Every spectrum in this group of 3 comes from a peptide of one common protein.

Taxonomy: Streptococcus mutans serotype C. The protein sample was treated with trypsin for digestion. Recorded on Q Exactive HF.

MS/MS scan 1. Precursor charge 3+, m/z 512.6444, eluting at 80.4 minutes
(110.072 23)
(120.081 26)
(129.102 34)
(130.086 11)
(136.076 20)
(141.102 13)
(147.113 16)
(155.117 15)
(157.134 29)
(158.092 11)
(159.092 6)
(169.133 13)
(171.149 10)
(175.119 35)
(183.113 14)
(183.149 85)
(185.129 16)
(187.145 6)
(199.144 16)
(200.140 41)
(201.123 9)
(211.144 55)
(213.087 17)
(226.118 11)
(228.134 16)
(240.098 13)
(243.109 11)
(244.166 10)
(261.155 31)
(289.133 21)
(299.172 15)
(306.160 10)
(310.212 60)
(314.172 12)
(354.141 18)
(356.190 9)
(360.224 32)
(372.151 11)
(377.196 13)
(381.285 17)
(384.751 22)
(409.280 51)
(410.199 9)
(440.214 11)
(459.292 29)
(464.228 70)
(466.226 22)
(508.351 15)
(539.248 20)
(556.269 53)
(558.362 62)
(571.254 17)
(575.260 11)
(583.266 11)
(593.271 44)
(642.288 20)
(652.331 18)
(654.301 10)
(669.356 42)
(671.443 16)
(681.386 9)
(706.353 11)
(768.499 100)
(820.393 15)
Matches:
  ALEQNLVPIVVVNK [99%]
Assigned peaks: y7 at 768.499, y5 at 558.362, int LVP at 310.212, b5 at 556.269, int VPIV at 409.280, b6 at 669.356, y1-H2O at 129.102, y3 at 360.224, y2 at 261.155, a2 at 157.134, y4 at 459.292, y7^2 at 384.751, b5-NH3 at 539.248, int EQN-H2O at 354.141, b6-NH3 at 652.331, y6 at 671.443, b2 at 185.129, y1 at 147.113, int PIVVV at 508.351, b3 at 314.172, int EQN at 372.151, y1-NH3 at 130.086, int QNL at 356.190
Probable co-eluting peptide: MPDLNAANLESAMR (3+), giving y1 at 175.119, y2 at 306.160, y3 at 377.196, y4 at 464.228, b5 at 571.254, y5 at 593.271, b6 at 642.288, y6 at 706.353, y7 at 820.393

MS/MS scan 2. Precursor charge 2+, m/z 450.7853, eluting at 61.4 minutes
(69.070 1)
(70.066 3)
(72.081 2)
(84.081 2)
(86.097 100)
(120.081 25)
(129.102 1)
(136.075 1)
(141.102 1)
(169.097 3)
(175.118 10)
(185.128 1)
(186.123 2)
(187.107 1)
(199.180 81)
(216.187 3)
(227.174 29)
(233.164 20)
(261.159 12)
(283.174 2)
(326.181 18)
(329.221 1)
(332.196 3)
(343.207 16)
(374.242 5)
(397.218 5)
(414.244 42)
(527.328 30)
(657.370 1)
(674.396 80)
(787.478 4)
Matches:
  LIFLAPAR [99%]
Assigned peaks: immonium L/I at 86.097, a2 at 199.180, y6 at 674.396, y4 at 414.244, y5 at 527.328, b2 at 227.174, immonium F at 120.081, int IF-CO at 233.164, y3-NH3 at 326.181, y3 at 343.207, int IF at 261.159, y1 at 175.118, y4-NH3 at 397.218, b3 at 374.242, y7 at 787.478, immonium P at 70.066, int AP at 169.097, int FLA at 332.196, y6-NH3 at 657.370, int AP-CO at 141.102, int LA at 185.128

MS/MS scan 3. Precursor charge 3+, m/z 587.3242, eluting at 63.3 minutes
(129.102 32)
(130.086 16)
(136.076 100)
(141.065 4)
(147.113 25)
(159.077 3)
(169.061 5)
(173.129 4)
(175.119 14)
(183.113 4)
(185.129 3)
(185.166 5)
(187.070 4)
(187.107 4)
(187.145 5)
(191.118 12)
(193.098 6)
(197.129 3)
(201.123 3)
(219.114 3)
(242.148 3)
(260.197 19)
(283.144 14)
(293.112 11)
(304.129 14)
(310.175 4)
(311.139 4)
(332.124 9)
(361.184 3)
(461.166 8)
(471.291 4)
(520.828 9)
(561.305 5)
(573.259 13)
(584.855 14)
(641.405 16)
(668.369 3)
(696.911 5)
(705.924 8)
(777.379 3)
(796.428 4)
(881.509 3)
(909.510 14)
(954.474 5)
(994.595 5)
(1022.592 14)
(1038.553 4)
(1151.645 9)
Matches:
  EGYELQVSRPEVIIK [99%]
Assigned peaks: immonium Y at 136.076, y1-H2O at 129.102, y1 at 147.113, y2 at 260.197, y1-NH3 at 130.086, y11^2 at 641.405, y10^2 at 584.855, int YE at 293.112, b3-H2O at 332.124, y9^2 at 520.828, b4-H2O at 461.166, y12^2 at 705.924, y3^2 at 187.145, y12-H2O^2 at 696.911, b2-H2O at 169.061, int VS at 187.107, b2 at 187.070, y8^2 at 471.291, a2 at 159.077, int LQ at 242.148

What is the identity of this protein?
Large ribosomal subunit assembly factor BipA (typA, A0AAX1JZJ9).

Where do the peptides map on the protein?
ALEQNLVPIVVVNK (119-132), EGYELQVSRPEVIIK (381-395), LIFLAPAR (444-451).

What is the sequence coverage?
37/614 residues (6%).